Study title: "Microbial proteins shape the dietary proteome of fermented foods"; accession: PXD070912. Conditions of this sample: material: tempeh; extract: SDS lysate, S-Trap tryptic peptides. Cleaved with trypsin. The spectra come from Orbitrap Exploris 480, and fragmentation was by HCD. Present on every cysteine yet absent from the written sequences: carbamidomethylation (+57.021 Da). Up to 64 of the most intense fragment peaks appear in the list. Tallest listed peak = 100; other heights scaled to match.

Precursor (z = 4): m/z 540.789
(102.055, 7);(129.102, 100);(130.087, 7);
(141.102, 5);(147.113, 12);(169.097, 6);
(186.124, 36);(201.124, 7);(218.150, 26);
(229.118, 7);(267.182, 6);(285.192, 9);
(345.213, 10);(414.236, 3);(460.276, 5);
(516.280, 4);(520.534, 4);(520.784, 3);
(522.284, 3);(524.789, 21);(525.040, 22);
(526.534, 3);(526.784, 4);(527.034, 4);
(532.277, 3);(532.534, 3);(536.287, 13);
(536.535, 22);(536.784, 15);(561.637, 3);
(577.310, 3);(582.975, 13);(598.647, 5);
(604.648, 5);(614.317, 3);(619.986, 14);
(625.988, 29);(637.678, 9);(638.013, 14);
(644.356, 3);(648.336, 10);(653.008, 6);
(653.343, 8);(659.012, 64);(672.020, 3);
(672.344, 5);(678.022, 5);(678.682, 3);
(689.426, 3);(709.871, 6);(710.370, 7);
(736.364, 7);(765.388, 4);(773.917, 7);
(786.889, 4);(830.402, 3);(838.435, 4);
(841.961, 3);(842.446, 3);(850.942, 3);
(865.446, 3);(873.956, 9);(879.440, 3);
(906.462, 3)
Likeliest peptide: GKVEAEKARPM(ox)EETKLEAK, probability 99%
Modifications: oxidation on M11
Calculated monoisotopic mass: 2159.1256 Da
Intensity explained: 81%
Backbone bonds with an ion: 12 of 18
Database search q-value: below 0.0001
Precursor neutral mass: 2159.127 Da
Fragment ions:
(102.055, 7) imm(E);(129.102, 100) y1-H2O;(130.087, 7) y1-NH3;
(141.102, 5) unknown;(147.113, 12) y1;(169.097, 6) b2-NH3;
(186.124, 36) b2;(201.124, 7) y2-NH3;(218.150, 26) y2;
(229.118, 7) int. VE;(267.182, 6) b3-H2O;(285.192, 9) b3;
(345.213, 10) y6++;(414.236, 3) b4;(460.276, 5) y4;
(516.280, 4) y13+++;(520.534, 4) unknown;(520.784, 3) unknown;
(522.284, 3) unknown;(524.789, 21) precursor-CH4SO++++;(525.040, 22) precursor-CH4SO++++ iso1;
(526.534, 3) y18++++;(526.784, 4) y18++++ iso1;(527.034, 4) y18++++ iso2;
(532.277, 3) unknown;(532.534, 3) unknown;(536.287, 13) precursor-H2O++++;
(536.535, 22) precursor-NH3++++;(536.784, 15) precursor-NH3++++ iso1;(561.637, 3) unknown;
(577.310, 3) unknown;(582.975, 13) y15+++;(598.647, 5) unknown;
(604.648, 5) unknown;(614.317, 3) b6;(619.986, 14) unknown;
(625.988, 29) y16+++;(637.678, 9) unknown;(638.013, 14) unknown;
(644.356, 3) unknown;(648.336, 10) b17+++;(653.008, 6) unknown;
(653.343, 8) unknown;(659.012, 64) y17+++;(672.020, 3) b18+++;
(672.344, 5) unknown;(678.022, 5) unknown;(678.682, 3) unknown;
(689.426, 3) y6;(709.871, 6) y12++;(710.370, 7) y12++ iso1;
(736.364, 7) b13++;(765.388, 4) unknown;(773.917, 7) y13++;
(786.889, 4) b14++;(830.402, 3) unknown;(838.435, 4) y14++;
(841.961, 3) y15-CH4SO++;(842.446, 3) unknown;(850.942, 3) b15++;
(865.446, 3) y15-NH3++;(873.956, 9) y15++;(879.440, 3) unknown;
(906.462, 3) unknown